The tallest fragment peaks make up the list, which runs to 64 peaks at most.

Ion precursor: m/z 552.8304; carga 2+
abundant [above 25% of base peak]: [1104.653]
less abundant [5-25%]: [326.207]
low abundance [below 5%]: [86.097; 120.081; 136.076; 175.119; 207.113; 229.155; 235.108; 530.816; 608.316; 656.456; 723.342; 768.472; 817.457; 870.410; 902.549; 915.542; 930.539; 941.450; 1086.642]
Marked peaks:
175.119 → y_1 +R
656.456 → y_5
817.457 → b_7
930.539 → b_8 +L
768.472 → y_6-NH3
915.542 → y_7-NH3
902.549 → a_8
1104.653 → precursor
86.097 → Imm-L/I
120.081 → Imm-F
Candidates, best first:
#1 ATFERVLLR (confidence 90%)
Molecular formula: C50H85N15O13
Calculated monoisotopic mass: 1103.6451 Da
Error: +1.0 ppm
Bond coverage: 3 of 8
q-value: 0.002
Taxon: Homo sapiens
Observed mass: 1103.646 Da
Residues the ladder does not order: A1-E4, R5-L7

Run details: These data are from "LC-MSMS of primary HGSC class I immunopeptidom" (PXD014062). The sample comes from Homo sapiens. The sample: material: ovarian tumor tissue; clinical group: high-grade serous ovarian carcinoma; extract: MHC class I immunoprecipitated peptides (W6/32). Protease treatment was omitted before the peptides were measured. The peptides were measured on Q Exactive HF.